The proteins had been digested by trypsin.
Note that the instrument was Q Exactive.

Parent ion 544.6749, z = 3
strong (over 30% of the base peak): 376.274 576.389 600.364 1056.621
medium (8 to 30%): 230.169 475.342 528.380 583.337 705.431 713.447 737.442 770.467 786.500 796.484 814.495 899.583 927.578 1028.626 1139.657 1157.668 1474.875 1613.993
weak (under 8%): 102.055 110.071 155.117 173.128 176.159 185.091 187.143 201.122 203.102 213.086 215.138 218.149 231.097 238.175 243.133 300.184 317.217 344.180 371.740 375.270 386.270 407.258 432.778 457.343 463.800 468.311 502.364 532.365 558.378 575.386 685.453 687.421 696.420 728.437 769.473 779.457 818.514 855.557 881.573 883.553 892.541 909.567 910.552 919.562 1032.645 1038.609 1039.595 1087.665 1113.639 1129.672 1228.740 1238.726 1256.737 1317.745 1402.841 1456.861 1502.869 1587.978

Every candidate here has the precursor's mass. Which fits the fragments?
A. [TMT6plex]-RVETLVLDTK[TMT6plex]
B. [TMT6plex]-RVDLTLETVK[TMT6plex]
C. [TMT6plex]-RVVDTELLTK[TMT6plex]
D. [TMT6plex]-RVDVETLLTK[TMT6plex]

B. b and y ions with a match: 5 for A, 16 for B, 3 for C and 5 for D.

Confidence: high, 99%
Fragment assignments: 102.055 (immonium E); 173.128 (int TV-CO); 187.143 (int LT-CO); 201.122 (int TV); 203.102 (int ET-CO); 213.086 (int ET-H2O); 215.138 (int LT); 230.169 (cleaved tag); 231.097 (int ET); 238.175 (y2(2+)); 243.133 (int LE); 344.180 (int TLE); 376.274 (y1); 386.270 (b1); 457.343 (a2); 468.311 (b2-NH3); 475.342 (y2); 558.378 (y3-H2O); 576.389 (y3); 583.337 (b3-NH3); 600.364 (b3); 685.453 (a4); 687.421 (y4-H2O); 696.420 (b4-NH3); 705.431 (y4); 713.447 (b4); 786.500 (a5); 796.484 (b5-H2O); 814.495 (b5); 818.514 (y5); 899.583 (a6); 909.567 (b6-H2O); 910.552 (b6-NH3); 919.562 (y6); 927.578 (b6); 1028.626 (a7); 1032.645 (y7); 1038.609 (b7-H2O); 1039.595 (b7-NH3); 1056.621 (b7); 1129.672 (a8); 1139.657 (b8-H2O); 1157.668 (b8); 1228.740 (y9-H2O); 1238.726 (b9-H2O); 1256.737 (b9)